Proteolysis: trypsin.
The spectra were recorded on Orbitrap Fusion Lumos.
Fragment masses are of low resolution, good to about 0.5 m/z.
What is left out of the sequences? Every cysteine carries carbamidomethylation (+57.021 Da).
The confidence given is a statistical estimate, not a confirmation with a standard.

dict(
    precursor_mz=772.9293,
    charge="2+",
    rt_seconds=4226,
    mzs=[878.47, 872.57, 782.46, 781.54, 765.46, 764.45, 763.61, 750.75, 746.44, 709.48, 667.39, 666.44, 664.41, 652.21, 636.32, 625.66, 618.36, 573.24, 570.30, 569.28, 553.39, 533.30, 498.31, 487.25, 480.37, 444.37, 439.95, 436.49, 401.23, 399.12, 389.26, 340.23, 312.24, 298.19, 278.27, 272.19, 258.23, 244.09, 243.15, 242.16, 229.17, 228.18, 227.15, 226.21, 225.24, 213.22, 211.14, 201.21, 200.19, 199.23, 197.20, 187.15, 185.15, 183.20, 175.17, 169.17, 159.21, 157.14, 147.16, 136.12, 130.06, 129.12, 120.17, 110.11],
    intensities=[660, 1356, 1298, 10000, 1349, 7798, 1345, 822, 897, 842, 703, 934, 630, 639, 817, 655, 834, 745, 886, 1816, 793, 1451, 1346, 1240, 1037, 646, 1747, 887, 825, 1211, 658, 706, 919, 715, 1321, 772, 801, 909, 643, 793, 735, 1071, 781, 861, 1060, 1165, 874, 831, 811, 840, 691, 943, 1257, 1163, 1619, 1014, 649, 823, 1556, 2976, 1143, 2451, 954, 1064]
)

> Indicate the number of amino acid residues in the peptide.
Number of residues: 13.

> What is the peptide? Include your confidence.
RGLILIDPPYEMK (0.99)

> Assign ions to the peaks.
m/z 147.16: y1
m/z 278.27: y2
m/z 570.30: y4
m/z 667.39: y5
m/z 764.45: y6
m/z 553.39: b5
m/z 781.54: b7
m/z 878.47: b8
m/z 389.26: y3-H2O
m/z 746.44: y6-H2O
m/z 197.20: b2-NH3
m/z 129.12: a1 or y1-H2O
m/z 666.44: b6 or y11²⁺
m/z 136.12: immonium Y
m/z 765.46: y6 iso1
m/z 782.46: b7 iso1

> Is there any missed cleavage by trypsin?
n = 1; after R1.

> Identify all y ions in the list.
y1, y2, y4, y5 and y6.